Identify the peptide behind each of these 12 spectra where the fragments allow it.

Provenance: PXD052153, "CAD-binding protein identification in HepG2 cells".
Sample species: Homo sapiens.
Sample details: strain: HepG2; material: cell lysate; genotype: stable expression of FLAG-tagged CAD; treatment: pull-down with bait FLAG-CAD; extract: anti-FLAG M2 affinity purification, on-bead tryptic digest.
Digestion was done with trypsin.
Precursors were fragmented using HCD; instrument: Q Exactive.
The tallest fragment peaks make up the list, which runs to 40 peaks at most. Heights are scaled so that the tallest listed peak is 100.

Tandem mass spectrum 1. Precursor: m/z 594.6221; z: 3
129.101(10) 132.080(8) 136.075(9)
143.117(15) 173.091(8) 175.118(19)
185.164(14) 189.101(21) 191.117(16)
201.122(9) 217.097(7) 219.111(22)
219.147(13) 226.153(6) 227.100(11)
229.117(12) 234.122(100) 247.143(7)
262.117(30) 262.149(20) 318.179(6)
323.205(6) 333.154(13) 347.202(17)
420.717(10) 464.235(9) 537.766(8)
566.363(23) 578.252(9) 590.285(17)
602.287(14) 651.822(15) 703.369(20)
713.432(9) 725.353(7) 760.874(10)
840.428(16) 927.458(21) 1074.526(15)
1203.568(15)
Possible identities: {"[Carbamidomethyl]-GFAFVEFSHLQDATR": "70%", "another sequence or form": "30%"}
What each peak is: 175.118 is y1 +R; 347.202 is y3 +AT; 590.285 is y5 +QD; 703.369 is y6 +L; 840.428 is y7 +H; 420.717 is y7^2+; 927.458 is y8 +S; 464.235 is y8^2+; 1074.526 is y9 +F; 537.766 is y9^2+; 1203.568 is y10 +E; 602.287 is y10^2+; 651.822 is y11^2+ +V; 725.353 is y12^2+ +F; 760.874 is y13^2+ +A; 262.117 is b2 +[Carbamidomethyl]-GF; 333.154 is b3 +A; 234.122 is a2; 173.091 is internal AT; 191.117 is internal FA-CO; 201.122 is internal VE-CO; 219.111 is internal FA; 219.147 is internal FV-CO; 229.117 is internal VE; 247.143 is internal FV; 318.179 is internal AFV

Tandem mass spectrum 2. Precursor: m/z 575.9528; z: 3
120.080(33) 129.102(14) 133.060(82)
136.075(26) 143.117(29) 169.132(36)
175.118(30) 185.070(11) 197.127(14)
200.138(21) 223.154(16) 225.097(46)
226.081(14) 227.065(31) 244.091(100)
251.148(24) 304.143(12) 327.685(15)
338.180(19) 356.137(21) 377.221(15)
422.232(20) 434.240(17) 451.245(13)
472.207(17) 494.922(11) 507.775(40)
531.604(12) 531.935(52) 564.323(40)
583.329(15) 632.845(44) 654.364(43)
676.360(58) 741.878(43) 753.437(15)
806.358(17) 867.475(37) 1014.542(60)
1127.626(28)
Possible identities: {"DQMSHLFNVAH[Carbamidomethyl]TLR": "70%", "another sequence or form": "30%"}
What each peak is: 175.118 is y1 +R; 583.329 is y4 +H[Carbamidomethyl]TL; 654.364 is y5 +A; 327.685 is y5^2+; 753.437 is y6 +V; 377.221 is y6^2+; 867.475 is y7 +N; 434.240 is y7^2+; 1014.542 is y8 +F; 507.775 is y8^2+; 1127.626 is y9 +L; 632.845 is y10^2+ +H; 676.360 is y11^2+ +S; 451.245 is y11^3+; 741.878 is y12^2+ +M; 494.922 is y12^3+; 244.091 is b2 +DQ; 226.081 is b2-H2O; 227.065 is b2-NH3; 223.154 is internal HL-CO; 225.097 is internal SH; 251.148 is internal HL; 338.180 is internal SHL; 356.137 is internal MSH; 120.080 is Imm-F

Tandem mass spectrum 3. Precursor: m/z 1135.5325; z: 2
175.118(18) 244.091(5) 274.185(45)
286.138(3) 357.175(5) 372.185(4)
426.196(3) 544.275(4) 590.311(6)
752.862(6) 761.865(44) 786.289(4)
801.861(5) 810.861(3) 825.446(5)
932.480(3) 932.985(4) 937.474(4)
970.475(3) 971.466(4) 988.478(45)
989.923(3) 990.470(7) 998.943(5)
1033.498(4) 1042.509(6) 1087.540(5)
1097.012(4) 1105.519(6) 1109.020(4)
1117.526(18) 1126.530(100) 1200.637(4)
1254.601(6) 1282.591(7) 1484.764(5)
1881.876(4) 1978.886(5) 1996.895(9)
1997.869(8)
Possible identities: {"GEVAYIDGQVLVPPGYGQDVR with a calcium ion in place of two protons (+37.947 Da); the site is not settled": "90%"}
What each peak is: 175.118 is y1 +R; 274.185 is y2 +V; 988.478 is y9; 1087.540 is y10 +V; 544.275 is y10^2+; 1200.637 is y11 +L; 1484.764 is y14 +GQV; 1042.509 is y19^2+; 286.138 is b3 +GEV; 357.175 is b4 +A; 786.289 is b7 +YID[Cation:Ca]; 1282.591 is b12; 1881.876 is b18; 1996.895 is b19 +D; 372.185 is y3-NH3; 970.475 is y9-H2O; 971.466 is y9-NH3; 810.861 is y15-NH3^2+; 1033.498 is y19-H2O^2+; 1978.886 is b19-H2O; 1254.601 is a12; 1126.530 is prec-H2O^2+; 244.091 is internal QD

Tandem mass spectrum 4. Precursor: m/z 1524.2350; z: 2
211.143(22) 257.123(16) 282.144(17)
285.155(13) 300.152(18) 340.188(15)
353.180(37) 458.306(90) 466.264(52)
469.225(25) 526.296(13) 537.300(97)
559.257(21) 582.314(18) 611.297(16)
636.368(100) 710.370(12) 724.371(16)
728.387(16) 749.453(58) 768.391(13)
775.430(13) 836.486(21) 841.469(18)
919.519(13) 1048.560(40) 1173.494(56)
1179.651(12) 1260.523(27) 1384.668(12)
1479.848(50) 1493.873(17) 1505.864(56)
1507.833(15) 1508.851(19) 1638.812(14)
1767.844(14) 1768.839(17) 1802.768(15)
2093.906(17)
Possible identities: {"ADIIVSELLGSFADNELSPEC[Carbamidomethyl]LDGAQHF": "90%"}
PTMs: carbamidomethylation on C21 | Precursor error: +10.6 ppm | Bonds covered: 8 of 27
What each peak is: 559.257 is y5; 1173.494 is y10; 1260.523 is y11 +S; 1802.768 is y16; 2093.906 is y19 +GSF; 300.152 is b3 +ADI; 728.387 is b7; 841.469 is b8 +L; 282.144 is b3-H2O; 710.370 is b7-H2O

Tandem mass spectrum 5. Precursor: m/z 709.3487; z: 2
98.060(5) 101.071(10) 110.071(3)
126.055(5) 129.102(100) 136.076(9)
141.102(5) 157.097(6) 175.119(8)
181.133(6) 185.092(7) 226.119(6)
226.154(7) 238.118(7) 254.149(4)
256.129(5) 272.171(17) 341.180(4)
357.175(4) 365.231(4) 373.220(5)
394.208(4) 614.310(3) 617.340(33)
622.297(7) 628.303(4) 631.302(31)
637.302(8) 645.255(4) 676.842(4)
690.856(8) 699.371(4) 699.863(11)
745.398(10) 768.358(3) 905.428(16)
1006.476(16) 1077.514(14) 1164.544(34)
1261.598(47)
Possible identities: {"[Carbamidomethyl]-VPSATC[Carbamidomethyl]QPFTPR": "85%", "another sequence or form": "15%"}
PTMs: carbamidomethylation on the N-terminus and carbamidomethylation on C6 | Precursor error: +0.6 ppm | Bonds covered: 10 of 11
What each peak is: 175.119 is y1 +R; 272.171 is y2 +P; 373.220 is y3 +T; 617.340 is y5 +PF; 745.398 is y6 +Q; 905.428 is y7 +C[Carbamidomethyl]; 1006.476 is y8 +T; 1077.514 is y9 +A; 1164.544 is y10 +S; 1261.598 is y11 +P; 631.302 is y11^2+; 157.097 is b1 +[Carbamidomethyl]-V; 254.149 is b2 +P; 341.180 is b3 +S; 622.297 is y11-H2O^2+; 394.208 is b4-H2O; 129.102 is a1; 226.154 is a2; 185.092 is internal PS; 226.119 is internal QP; 238.118 is internal PSA-H2O; 256.129 is internal PSA; 357.175 is internal PSAT; 101.071 is Imm-Q

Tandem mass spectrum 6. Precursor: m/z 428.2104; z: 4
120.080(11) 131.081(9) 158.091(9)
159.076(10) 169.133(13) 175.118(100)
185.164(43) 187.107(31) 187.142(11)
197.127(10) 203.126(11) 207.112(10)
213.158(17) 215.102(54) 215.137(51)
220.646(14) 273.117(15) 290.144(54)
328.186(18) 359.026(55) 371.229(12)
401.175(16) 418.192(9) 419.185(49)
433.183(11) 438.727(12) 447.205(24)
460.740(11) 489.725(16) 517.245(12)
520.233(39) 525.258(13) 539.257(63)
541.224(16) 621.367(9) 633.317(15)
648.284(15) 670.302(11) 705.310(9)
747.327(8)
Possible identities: {"VLGTPVETIELTEDR and a calcium ion in place of two protons (+37.947 Da), position not fixed by the fragments": "90%"}
What each peak is: 175.118 is y1 +R; 290.144 is y2 +D; 419.185 is y3 +E; 520.233 is y4 +T; 633.317 is y5 +L; 670.302 is y11^2+; 213.158 is b2 +VL; 371.229 is b4 +GT; 158.091 is y1-NH3; 273.117 is y2-NH3; 401.175 is y3-H2O; 185.164 is a2; 131.081 is internal GT-CO; 159.076 is internal GT; 169.133 is internal PV-CO; 187.142 is internal TI-CO; 197.127 is internal PV; 215.137 is internal TI

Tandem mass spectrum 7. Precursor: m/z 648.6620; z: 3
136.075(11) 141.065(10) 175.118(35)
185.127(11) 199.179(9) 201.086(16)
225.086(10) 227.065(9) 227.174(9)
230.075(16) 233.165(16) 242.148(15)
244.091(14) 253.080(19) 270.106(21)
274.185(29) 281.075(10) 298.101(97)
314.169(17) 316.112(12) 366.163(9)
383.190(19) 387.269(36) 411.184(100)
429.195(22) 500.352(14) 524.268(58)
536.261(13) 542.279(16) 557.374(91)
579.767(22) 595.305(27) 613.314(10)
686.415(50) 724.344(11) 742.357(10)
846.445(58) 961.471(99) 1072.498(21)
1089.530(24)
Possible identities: {"EE[Carbamidomethyl]LIAELQDC[Carbamidomethyl]EGLIVR": "35%", "E[Carbamidomethyl]ELIAELQDC[Carbamidomethyl]EGLIVR": "30%", "[Carbamidomethyl]-EELIAELQDC[Carbamidomethyl]EGLIVR": "10%", "another sequence or form": "25%"}
What each peak is for the first candidate: 175.118 is y1 +R; 274.185 is y2 +V; 387.269 is y3 +I; 500.352 is y4 +L; 557.374 is y5 +G; 686.415 is y6 +E; 846.445 is y7 +C[Carbamidomethyl]; 961.471 is y8 +D; 1089.530 is y9 +Q; 316.112 is b2 +EE[Carbamidomethyl]; 429.195 is b3 +L; 542.279 is b4 +I; 613.314 is b5 +A; 742.357 is b6 +E; 1072.498 is y9-NH3; 536.261 is y9-H2O^2+; 298.101 is b2-H2O; 411.184 is b3-H2O; 524.268 is b4-H2O; 595.305 is b5-H2O; 724.344 is b6-H2O; 185.127 is internal IA; 199.179 is internal LI-CO; 201.086 is internal AE; 227.174 is internal LI; 242.148 is internal LQ; 244.091 is internal QD; 314.169 is internal IAE

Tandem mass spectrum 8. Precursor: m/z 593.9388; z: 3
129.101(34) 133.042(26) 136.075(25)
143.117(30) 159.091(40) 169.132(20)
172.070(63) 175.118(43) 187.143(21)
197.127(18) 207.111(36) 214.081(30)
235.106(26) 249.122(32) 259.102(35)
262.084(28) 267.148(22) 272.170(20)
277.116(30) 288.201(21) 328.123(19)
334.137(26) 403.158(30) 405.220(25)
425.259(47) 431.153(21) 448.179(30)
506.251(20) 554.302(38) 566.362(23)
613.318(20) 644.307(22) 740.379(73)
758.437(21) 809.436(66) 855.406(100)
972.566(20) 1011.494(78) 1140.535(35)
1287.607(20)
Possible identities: {"[Carbamidomethyl]-SNSFFEGVDWEHIR": "65%", "another sequence or form": "35%"}
What each peak is: 175.118 is y1 +R; 288.201 is y2 +I; 425.259 is y3 +H; 554.302 is y4 +E; 740.379 is y5 +W; 855.406 is y6 +D; 1011.494 is y8 +GV; 506.251 is y8^2+; 1140.535 is y9 +E; 1287.607 is y10 +F; 644.307 is y10^2+; 259.102 is b2 +[Carbamidomethyl]-SN; 328.123 is b3-H2O; 207.111 is internal SF-CO; 235.106 is internal SF; 249.122 is internal FE-CO; 277.116 is internal FE; 334.137 is internal FEG; 431.153 is internal DWE; 159.091 is Imm-W

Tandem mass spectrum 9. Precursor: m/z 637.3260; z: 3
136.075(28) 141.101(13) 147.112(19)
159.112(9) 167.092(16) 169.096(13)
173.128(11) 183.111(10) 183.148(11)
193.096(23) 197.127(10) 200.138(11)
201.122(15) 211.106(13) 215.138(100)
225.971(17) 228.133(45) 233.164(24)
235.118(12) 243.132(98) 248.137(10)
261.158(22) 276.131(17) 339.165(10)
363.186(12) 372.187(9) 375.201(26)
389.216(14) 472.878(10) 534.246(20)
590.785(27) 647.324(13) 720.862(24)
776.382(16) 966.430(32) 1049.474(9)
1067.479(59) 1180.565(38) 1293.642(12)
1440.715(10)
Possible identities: {"LEVQFIITGTNH[Carbamidomethyl]HSEK": "35%", "LEVQFIITGTNHH[Carbamidomethyl]SEK": "35%", "another sequence or form": "30%"}
What each peak is for the first candidate: 147.112 is y1 +K; 363.186 is y3 +SE; 966.430 is y8; 1067.479 is y9 +T; 534.246 is y9^2+; 1180.565 is y10 +I; 590.785 is y10^2+; 1293.642 is y11 +I; 647.324 is y11^2+; 1440.715 is y12 +F; 720.862 is y12^2+; 243.132 is b2 +LE; 1049.474 is y9-H2O; 776.382 is y13-NH3^2+; 215.138 is a2; 200.138 is internal VQ-CO; 228.133 is internal VQ; 233.164 is internal FI-CO; 248.137 is internal QF-CO; 261.158 is internal FI; 276.131 is internal QF; 375.201 is internal VQF; 389.216 is internal QFI

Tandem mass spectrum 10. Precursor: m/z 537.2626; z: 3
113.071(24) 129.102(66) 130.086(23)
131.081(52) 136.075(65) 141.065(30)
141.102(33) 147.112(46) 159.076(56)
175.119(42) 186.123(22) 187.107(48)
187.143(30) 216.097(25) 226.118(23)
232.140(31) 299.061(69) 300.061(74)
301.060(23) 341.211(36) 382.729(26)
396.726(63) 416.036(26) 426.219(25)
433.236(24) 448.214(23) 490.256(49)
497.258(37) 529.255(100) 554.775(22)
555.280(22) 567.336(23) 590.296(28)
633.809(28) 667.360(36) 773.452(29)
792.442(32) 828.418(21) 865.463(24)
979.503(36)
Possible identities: {"GTGGASAEGGPTGLAH[Carbamidomethyl]GR": "90%"}
PTMs: carbamidomethylation on H16 | Precursor error: +3.4 ppm | Bonds covered: 12 of 17
What each peak is: 175.119 is y1 +R; 232.140 is y2 +G; 426.219 is y3 +H[Carbamidomethyl]; 497.258 is y4 +A; 667.360 is y6 +GL; 865.463 is y8 +PT; 433.236 is y8^2+; 979.503 is y10 +GG; 490.256 is y10^2+; 554.775 is y11^2+ +E; 590.296 is y12^2+ +A; 633.809 is y13^2+ +S; 159.076 is b2 +GT; 216.097 is b3 +G; 141.065 is b2-H2O; 131.081 is a2; 555.280 is y11^2+ isotope

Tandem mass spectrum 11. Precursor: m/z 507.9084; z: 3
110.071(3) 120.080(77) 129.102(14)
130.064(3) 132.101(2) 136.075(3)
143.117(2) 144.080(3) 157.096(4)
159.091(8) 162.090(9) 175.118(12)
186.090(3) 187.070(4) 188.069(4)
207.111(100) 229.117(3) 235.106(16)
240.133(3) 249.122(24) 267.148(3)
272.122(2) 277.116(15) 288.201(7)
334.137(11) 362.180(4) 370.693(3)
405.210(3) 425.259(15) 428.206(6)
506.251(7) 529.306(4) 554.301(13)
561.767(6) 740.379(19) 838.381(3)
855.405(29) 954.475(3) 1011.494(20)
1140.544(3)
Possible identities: {"SFFEGVDWEHIR": "99%"}
PTMs: none | Precursor error: -1.0 ppm | Bonds covered: 10 of 11
What each peak is: 175.118 is y1 +R; 288.201 is y2 +I; 425.259 is y3 +H; 554.301 is y4 +E; 740.379 is y5 +W; 370.693 is y5^2+; 855.405 is y6 +D; 428.206 is y6^2+; 954.475 is y7 +V; 1011.494 is y8 +G; 506.251 is y8^2+; 1140.544 is y9 +E; 235.106 is b2 +SF; 362.180 is y5-NH3^2+; 838.381 is y6-NH3; 561.767 is y9-H2O^2+; 207.111 is a2; 129.102 is internal GV-CO; 157.096 is internal GV; 187.070 is internal EG; 249.122 is internal FE-CO; 272.122 is internal GVD; 277.116 is internal FE; 334.137 is internal FEG; 110.071 is Imm-H; 120.080 is Imm-F; 159.091 is Imm-W

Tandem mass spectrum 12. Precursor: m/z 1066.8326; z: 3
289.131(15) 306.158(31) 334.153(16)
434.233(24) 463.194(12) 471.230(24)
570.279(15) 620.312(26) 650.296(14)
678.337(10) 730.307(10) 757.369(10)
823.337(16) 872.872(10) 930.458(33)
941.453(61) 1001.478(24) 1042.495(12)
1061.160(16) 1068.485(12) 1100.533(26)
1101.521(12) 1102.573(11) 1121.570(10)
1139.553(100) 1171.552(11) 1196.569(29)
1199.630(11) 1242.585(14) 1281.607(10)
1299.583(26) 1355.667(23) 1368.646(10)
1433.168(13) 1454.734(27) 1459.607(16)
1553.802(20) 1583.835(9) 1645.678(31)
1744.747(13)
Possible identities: {"WFESSGIH[Carbamidomethyl]VAALVVGEC[Carbamidomethyl]C[Carbamidomethyl]PTPSHWSATR": "70%", "another sequence or form": "30%"}
What each peak is: 434.233 is y4; 620.312 is y5 +W; 757.369 is y6 +H; 941.453 is y8 +PS; 471.230 is y8^2+; 1042.495 is y9 +T; 1139.553 is y10 +P; 570.279 is y10^2+; 1299.583 is y11 +C[Carbamidomethyl]; 650.296 is y11^2+; 1459.607 is y12 +C[Carbamidomethyl]; 730.307 is y12^2+; 1645.678 is y14 +GE; 823.337 is y14^2+; 1744.747 is y15 +V; 872.872 is y15^2+; 1196.569 is y21^2+; 1281.607 is y23^2+ +GI; 1368.646 is y25^2+ +SS; 1433.168 is y26^2+ +E; 334.153 is b2 +WF; 463.194 is b3 +E; 1171.552 is b10; 1242.585 is b11 +A; 1355.667 is b12 +L; 678.337 is b12^2+; 1454.734 is b13 +V; 1553.802 is b14 +V; 306.158 is a2; 1061.160 is prec-NH3^3+